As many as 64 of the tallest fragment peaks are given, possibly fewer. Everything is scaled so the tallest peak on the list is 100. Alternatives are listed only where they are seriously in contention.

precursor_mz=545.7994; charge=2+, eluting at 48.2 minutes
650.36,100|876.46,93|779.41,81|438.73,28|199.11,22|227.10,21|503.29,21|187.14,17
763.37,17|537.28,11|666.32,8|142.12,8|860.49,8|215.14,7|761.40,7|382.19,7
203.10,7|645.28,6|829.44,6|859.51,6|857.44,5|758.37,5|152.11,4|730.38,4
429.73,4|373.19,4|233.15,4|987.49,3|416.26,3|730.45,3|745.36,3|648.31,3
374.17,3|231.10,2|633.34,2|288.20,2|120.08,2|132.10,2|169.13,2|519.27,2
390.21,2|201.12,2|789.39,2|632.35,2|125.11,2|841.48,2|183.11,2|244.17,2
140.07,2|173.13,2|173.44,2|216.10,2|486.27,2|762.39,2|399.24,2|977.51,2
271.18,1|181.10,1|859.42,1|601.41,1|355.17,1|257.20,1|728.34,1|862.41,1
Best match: LTPEFSQRL (0.99)
Modified residues: none
Chemical formula: C49H79N13O15
Precursor mass error: +2.2 ppm
From protein: Glutathione S-transferase LANCL1 (LANCL1, O43813)
Location: 28-36
Organism: Homo sapiens
Observed mass: 1089.584 Da
Stretches of unproven order: none
Interpreted peaks: y5 = 650.36 | y7 = 876.46 | y6 = 779.41 | y7²⁺ = 438.73 | TP internal = 199.11 | PE internal = 227.10 | y4 = 503.29 | a2 = 187.14 | b2 = 215.14 | y6-H2O = 761.40 | y7-H2O²⁺ = 429.73 | y3 = 416.26 | PEFSQR internal = 745.36 | PEF internal = 374.17 | y5-NH3 = 633.34 | y2 = 288.20 | imm F = 120.08 | y1 = 132.10 | FSQR internal = 519.27 | y6²⁺ = 390.21 | y5-H2O = 632.35 | SQ internal = 216.10 | y4-NH3 = 486.27 | y6-NH3 = 762.39 | y3-NH3 = 399.24 | y8 = 977.51 | y2-NH3 = 271.18 | TP-H2O internal = 181.10

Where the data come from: Sample source (organism): Homo sapiens. HLA class I immunopeptidome of a patient-derived epithelioid mesothelioma cell line, explored to find candidate tumor antigens (cancer testis antigens, endogenous retrovirus-derived and modified peptides) for vaccines. HLA-I peptides were immunoprecipitated from one cell line and fractionated into 10 pooled RP-HPLC fractions, each analysed by LC-MS/MS. These peptides were analyzed without prior protease digestion. The experiment used Orbitrap Fusion as its mass spectrometer.